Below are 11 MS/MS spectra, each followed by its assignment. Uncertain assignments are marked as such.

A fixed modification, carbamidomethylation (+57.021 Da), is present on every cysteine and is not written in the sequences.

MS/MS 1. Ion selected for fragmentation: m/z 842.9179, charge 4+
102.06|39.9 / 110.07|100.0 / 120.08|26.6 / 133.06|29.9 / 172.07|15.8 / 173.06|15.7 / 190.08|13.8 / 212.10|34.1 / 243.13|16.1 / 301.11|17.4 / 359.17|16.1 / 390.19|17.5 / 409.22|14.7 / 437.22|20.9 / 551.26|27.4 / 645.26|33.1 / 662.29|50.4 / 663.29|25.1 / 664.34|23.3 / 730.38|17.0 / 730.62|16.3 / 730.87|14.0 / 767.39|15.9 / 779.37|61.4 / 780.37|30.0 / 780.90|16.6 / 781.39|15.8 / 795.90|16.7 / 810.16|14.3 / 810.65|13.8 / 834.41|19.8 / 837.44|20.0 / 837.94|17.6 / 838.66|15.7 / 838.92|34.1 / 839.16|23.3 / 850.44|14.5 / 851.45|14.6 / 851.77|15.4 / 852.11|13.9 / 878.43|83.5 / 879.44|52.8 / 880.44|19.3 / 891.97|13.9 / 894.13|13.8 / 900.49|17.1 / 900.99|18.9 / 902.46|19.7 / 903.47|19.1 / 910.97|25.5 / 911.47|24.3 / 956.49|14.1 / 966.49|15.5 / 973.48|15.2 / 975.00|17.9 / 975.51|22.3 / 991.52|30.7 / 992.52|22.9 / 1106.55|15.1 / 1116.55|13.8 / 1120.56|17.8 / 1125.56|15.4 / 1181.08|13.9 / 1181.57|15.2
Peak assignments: none made
Leading candidate: unknown

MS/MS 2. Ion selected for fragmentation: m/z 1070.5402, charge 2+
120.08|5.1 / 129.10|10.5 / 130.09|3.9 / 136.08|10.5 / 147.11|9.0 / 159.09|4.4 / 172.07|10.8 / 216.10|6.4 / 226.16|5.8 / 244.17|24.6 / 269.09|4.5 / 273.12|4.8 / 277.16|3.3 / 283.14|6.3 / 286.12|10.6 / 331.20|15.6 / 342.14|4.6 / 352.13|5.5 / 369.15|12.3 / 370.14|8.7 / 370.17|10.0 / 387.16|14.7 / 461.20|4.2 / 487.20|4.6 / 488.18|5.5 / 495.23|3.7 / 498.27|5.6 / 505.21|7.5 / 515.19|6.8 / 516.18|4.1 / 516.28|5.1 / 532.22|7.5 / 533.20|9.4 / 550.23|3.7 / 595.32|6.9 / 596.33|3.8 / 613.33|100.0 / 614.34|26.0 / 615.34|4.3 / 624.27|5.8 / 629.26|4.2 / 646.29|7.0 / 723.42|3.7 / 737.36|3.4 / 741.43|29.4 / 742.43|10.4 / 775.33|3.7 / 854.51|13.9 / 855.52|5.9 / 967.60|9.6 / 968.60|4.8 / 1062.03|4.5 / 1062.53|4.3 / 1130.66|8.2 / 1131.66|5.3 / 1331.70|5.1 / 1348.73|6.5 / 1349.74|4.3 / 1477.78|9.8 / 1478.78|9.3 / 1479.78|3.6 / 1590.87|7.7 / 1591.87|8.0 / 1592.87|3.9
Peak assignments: 147.11 is y(1) +K | 244.17 is y(2) +P | 515.19 is y(4) +RD | 646.29 is y(5) +M | 1477.78 is y(12) | 1590.87 is y(13) +I | 283.14 is b(3) +PQG | 129.10 is y(1)-H2O | 342.14 is y(3)-NH3 | 498.27 is y(4)-NH3 | 629.26 is y(5)-NH3 | 741.43 is y(6)-H2O | 352.13 is b(4)-H3PO4 | 532.22 is b(5)-NH3 | 120.08 is imm. F | 159.09 is imm. W | 1478.78 is y(12) 13C | 1591.87 is y(13) 13C
Leading candidate: PQGS[+79.9663]VIFINSWAIMRDPK isolated at M+1 (low); PQGS[+79.9663]VIFIN[+0.9840]SWAIMRDPK (very low); PQGSVIFINS[+79.9663]WAIMRDPK isolated at M+1 (very low)

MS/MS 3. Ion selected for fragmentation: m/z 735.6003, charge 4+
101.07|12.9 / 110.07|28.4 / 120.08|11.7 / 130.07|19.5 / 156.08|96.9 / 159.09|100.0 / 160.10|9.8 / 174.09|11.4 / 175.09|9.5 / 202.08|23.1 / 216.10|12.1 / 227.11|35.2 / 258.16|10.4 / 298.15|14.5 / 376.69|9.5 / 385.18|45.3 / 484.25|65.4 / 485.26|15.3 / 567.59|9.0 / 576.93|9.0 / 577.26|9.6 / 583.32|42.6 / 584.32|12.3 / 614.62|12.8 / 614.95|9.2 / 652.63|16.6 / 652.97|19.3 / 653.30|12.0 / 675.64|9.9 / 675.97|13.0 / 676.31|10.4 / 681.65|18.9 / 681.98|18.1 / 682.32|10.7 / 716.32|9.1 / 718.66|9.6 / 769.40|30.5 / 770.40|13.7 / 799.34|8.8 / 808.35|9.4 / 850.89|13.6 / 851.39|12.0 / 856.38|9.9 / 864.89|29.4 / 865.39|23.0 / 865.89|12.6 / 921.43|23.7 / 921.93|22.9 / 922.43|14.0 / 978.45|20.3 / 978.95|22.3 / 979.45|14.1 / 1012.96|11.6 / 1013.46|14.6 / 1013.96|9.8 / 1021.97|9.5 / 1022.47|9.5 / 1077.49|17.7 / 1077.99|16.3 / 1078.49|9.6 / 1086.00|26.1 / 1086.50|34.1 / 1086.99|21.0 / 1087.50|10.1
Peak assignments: none made
Leading candidate: no confident match

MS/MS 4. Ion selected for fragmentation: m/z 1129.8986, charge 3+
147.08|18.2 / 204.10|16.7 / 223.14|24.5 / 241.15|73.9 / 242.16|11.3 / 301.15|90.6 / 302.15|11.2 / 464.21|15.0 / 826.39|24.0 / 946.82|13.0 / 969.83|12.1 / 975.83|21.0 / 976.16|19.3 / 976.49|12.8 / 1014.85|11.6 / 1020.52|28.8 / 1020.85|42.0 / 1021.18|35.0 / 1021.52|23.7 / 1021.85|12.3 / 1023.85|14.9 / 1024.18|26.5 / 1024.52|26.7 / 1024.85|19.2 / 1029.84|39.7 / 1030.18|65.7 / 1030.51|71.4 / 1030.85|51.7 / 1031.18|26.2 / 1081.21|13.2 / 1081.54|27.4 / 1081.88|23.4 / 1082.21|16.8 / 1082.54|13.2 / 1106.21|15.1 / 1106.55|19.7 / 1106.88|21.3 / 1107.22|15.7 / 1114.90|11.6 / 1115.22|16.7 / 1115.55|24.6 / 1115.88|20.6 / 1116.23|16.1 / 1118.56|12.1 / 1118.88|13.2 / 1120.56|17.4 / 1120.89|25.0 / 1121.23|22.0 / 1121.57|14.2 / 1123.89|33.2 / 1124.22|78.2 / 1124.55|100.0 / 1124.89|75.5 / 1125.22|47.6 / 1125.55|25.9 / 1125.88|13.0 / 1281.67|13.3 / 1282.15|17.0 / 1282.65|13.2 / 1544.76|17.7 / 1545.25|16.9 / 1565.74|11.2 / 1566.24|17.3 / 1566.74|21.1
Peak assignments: none made
Leading candidate: none found

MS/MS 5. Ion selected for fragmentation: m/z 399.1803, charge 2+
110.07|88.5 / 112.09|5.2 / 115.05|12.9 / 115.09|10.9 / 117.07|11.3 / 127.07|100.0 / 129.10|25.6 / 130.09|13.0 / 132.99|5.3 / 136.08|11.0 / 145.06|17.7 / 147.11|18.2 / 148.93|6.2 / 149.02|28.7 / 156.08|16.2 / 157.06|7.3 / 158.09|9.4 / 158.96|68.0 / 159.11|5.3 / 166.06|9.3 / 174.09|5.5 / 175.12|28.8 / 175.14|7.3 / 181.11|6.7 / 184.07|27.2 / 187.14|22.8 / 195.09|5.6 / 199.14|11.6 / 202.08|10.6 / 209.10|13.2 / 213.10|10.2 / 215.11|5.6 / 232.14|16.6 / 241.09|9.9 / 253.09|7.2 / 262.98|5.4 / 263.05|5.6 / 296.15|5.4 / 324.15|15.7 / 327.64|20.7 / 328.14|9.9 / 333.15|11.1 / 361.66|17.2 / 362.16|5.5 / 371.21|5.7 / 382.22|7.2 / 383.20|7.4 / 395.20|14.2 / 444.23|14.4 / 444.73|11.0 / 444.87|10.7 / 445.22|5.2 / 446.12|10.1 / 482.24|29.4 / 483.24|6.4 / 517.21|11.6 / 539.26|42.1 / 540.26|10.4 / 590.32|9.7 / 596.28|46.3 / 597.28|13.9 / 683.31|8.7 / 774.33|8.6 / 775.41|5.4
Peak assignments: none made
Leading candidate: unassigned

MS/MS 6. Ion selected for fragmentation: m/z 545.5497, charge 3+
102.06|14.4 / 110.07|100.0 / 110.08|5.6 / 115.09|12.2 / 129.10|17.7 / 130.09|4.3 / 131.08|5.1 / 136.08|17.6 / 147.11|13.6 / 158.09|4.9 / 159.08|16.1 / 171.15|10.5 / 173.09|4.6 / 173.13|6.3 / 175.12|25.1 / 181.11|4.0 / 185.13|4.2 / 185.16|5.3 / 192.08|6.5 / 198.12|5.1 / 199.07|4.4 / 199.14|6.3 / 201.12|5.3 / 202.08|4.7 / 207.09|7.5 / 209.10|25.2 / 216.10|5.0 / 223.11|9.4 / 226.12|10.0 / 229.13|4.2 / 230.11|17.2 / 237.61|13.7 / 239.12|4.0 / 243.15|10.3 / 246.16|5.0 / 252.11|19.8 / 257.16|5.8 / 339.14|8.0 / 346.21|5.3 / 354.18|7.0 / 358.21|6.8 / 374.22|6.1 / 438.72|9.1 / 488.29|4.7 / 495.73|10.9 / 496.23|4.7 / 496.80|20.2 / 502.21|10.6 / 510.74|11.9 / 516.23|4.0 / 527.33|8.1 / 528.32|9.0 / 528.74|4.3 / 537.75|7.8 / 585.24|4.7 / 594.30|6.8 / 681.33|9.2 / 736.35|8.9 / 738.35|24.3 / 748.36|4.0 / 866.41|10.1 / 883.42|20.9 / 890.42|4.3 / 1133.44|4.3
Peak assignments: none made
Leading candidate: not identified

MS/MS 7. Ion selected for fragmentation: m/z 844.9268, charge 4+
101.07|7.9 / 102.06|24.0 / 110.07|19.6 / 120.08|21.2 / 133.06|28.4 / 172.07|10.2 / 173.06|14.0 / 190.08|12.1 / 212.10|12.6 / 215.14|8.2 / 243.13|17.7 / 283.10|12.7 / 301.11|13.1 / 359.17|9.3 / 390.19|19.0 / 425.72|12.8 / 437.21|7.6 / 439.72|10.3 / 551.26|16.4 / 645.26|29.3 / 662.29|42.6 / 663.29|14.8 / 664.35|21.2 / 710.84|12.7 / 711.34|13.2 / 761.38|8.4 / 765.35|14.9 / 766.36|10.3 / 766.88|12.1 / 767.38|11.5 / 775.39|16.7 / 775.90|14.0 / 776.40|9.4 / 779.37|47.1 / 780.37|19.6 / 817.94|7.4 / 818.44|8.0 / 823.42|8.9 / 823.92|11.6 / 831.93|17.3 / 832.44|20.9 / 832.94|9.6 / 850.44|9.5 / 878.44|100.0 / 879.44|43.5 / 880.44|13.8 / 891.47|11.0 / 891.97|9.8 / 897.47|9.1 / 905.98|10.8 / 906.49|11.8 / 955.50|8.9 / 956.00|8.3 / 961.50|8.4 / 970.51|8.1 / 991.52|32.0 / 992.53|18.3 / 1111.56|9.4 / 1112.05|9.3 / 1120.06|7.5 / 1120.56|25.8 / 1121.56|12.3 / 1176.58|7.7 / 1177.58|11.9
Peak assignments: none made
Leading candidate: no peptide assigned

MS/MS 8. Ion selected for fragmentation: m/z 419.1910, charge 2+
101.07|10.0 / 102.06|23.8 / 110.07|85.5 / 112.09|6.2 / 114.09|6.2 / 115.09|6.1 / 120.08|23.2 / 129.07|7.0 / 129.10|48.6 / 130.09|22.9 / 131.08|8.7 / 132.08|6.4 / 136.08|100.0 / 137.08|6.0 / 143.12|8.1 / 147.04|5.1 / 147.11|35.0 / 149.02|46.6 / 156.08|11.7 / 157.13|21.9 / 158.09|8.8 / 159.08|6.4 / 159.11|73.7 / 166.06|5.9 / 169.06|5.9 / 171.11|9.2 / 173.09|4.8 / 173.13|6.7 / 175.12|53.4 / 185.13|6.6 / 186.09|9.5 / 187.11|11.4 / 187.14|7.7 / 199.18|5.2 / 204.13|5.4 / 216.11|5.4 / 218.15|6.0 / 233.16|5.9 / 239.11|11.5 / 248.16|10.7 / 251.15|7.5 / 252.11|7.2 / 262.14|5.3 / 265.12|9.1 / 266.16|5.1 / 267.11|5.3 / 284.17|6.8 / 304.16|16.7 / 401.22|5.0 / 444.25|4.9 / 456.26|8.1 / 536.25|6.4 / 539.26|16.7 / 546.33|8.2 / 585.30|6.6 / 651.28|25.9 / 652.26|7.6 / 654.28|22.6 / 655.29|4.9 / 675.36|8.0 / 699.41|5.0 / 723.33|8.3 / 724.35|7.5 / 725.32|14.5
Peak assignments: none made
Leading candidate: not identified

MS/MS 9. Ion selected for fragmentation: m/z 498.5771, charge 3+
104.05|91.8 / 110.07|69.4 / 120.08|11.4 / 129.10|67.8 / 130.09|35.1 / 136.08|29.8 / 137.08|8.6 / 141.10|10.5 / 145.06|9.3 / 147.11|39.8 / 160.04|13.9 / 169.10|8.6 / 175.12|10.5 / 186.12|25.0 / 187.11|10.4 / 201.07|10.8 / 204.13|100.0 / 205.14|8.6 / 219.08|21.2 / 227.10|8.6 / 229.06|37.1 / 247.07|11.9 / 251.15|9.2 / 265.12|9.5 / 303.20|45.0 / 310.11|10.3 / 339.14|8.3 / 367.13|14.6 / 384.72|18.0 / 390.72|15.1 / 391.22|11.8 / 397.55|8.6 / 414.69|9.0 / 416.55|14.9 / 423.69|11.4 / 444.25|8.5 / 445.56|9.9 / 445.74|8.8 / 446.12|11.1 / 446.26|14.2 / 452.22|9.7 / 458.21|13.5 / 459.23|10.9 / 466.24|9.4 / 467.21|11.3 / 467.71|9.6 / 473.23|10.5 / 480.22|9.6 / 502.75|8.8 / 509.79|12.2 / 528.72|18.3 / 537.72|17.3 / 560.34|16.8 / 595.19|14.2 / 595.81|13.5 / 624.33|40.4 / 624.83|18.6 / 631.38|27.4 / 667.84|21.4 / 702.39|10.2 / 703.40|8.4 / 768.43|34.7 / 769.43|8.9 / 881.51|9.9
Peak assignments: none made
Leading candidate: unidentified

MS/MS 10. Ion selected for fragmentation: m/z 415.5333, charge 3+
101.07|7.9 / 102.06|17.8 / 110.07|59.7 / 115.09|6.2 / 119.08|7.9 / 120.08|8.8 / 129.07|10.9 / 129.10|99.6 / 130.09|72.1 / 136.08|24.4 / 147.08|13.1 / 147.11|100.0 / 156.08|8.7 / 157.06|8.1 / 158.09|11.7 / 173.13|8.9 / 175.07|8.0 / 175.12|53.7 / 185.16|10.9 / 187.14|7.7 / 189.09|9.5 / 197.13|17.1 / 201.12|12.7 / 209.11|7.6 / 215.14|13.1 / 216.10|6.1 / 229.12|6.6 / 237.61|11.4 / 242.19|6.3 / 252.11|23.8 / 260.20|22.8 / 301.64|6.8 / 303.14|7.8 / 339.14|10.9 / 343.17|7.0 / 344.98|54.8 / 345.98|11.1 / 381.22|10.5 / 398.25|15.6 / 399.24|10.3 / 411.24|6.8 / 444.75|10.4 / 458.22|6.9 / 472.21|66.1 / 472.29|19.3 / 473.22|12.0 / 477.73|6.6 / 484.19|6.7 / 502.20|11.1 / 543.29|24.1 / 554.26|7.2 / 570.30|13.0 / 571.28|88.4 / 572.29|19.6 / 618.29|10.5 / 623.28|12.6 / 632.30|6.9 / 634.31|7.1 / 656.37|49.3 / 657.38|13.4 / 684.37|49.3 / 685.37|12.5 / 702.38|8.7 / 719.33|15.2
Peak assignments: none made
Leading candidate: no peptide assigned

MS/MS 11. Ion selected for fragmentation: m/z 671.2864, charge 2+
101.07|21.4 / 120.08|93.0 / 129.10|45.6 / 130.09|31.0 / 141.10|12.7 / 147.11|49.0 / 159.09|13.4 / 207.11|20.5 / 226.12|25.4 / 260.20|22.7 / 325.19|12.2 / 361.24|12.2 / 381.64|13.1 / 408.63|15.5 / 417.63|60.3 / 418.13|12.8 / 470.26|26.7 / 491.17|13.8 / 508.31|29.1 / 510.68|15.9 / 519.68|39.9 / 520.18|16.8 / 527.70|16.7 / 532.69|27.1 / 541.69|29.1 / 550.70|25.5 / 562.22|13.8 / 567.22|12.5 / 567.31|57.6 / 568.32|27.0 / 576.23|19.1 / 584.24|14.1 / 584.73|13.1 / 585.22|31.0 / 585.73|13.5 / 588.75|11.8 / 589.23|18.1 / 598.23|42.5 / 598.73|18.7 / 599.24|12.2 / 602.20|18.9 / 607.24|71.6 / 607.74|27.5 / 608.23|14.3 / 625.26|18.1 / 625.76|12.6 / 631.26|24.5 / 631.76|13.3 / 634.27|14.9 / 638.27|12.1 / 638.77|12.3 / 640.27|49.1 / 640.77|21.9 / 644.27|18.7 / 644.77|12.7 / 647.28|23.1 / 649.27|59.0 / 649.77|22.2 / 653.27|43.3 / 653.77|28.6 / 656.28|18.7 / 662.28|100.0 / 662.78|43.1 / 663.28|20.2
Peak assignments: 147.11 is y(1) +K | 567.31 is y(4) +PS[+79.9663]R | 129.10 is y(1)-H2O | 576.23 is b(5)-H3PO4 | 656.28 is b(5)-H2O | 101.07 is a(1) | 589.23 is a(4) | 470.26 is y(3) or b(3) | 120.08 is imm. F
Leading candidate: KCT[+79.9663]FGVPS[+79.9663]RK isolated at M+2 (very high)
Chemical formula: C51H88N16O20P2S; Share of listed intensity explained: 20%

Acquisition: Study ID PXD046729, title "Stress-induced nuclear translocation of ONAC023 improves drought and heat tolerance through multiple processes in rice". Biological source: Oryza sativa. Mass spectrometer used: LTQ Orbitrap Velos. Fragment m/z values are accurate only to about 0.5.